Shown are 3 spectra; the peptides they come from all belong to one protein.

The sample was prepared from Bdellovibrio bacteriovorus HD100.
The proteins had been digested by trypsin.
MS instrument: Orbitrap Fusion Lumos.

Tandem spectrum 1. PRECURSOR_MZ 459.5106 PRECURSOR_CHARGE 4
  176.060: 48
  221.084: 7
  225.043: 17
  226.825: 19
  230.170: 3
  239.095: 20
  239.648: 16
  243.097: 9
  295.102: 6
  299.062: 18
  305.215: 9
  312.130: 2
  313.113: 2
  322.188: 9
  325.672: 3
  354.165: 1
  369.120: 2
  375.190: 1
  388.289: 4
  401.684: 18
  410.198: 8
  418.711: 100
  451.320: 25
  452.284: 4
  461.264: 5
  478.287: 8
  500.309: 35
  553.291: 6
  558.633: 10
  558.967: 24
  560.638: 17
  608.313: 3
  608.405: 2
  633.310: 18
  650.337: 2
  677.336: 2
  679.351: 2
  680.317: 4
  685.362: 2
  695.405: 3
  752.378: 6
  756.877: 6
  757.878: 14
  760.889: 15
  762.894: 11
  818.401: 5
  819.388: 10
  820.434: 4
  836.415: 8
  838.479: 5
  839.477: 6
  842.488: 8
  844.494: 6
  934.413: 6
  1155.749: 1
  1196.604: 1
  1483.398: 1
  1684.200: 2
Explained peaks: 239.648 is y3++ | 305.215 is tag ion | 322.188 is y2 | 325.672 is y5++ | 410.198 is y6-NH3++ | 418.711 is y6++ | 452.284 is b1 | 461.264 is y3-NH3 | 478.287 is y3 | 500.309 is b3++ | 633.310 is y5-NH3 | 650.337 is y5 | 818.401 is y6-H2O | 819.388 is y6-NH3 | 836.415 is y6 | 934.413 is y7-NH3
Match: (+304.21)-FK(+304.21)DWGDRFR, almost certain, 99%

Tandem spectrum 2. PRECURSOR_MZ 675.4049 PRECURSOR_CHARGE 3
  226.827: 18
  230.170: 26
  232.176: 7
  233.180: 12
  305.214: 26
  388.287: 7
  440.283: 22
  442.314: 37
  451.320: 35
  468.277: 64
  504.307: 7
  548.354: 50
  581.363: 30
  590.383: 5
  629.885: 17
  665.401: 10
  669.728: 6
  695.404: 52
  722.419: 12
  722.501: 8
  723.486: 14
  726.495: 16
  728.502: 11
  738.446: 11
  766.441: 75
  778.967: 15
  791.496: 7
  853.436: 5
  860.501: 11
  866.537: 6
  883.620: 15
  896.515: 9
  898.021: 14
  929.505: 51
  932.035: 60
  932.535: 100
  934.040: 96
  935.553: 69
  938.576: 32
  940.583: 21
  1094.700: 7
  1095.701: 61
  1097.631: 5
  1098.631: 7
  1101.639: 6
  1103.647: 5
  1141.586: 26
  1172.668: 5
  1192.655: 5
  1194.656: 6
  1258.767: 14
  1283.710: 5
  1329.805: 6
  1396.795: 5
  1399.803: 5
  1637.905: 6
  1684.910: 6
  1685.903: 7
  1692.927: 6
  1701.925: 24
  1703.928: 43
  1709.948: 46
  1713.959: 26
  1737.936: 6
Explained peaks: 305.214 is tag ion | 440.283 is a1 | 442.314 is y2++ | 451.320 is y1 | 468.277 is b1 | 548.354 is y4++ | 581.363 is b2 | 629.885 is y5++ | 665.401 is y6++ | 669.728 is p-NH3+++ | 695.404 is b3 | 722.419 is y7++ | 738.446 is a4 | 766.441 is b4 | 778.967 is y8++ | 883.620 is y2 | 929.505 is b5 | 1095.701 is y4 | 1141.586 is b7 | 1258.767 is y5 | 1329.805 is y6
Match: (+304.21)-YLNAYPDK(+304.21)K(+304.21), almost certain, 99%

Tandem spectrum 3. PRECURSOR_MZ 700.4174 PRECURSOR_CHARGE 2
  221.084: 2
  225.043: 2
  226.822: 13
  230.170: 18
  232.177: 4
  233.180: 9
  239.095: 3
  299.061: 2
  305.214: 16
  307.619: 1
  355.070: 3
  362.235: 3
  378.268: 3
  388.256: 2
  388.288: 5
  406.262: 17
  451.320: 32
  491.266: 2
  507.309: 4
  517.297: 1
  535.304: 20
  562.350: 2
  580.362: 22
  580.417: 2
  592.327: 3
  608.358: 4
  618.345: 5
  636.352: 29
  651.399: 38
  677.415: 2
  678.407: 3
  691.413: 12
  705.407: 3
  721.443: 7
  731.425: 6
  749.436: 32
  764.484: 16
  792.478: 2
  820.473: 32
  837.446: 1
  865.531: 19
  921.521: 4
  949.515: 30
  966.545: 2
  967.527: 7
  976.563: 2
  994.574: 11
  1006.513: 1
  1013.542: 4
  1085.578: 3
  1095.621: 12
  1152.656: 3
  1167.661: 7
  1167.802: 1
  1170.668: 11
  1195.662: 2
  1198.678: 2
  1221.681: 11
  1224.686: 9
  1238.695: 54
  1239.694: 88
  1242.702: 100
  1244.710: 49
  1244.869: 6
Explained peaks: 305.214 is tag ion | 378.268 is a1 | 406.262 is b1 | 451.320 is y1 | 507.309 is a2 | 517.297 is b2-H2O | 535.304 is b2 | 562.350 is y2-H2O | 580.362 is y2 | 608.358 is a3 | 618.345 is b3-H2O | 636.352 is b3 | 651.399 is y3 | 691.413 is p-H2O++ | 721.443 is a4 | 731.425 is b4-H2O | 749.436 is b4 | 764.484 is y4 | 792.478 is a5 | 820.473 is b5 | 865.531 is y5 | 921.521 is a6 | 949.515 is b6 | 976.563 is y6-H2O | 994.574 is y6
Match: (+304.21)-TETLAEK(+304.21), almost certain, 99%

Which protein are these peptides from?
Fused isobutyryl-CoA mutase (icmF, Q6MLZ8).

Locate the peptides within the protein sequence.
YLNAYPDKK (221-229), TETLAEK (450-456), FKDWGDRFR (542-550).

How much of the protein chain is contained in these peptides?
They account for 25 of the protein's 1079 residues (2%).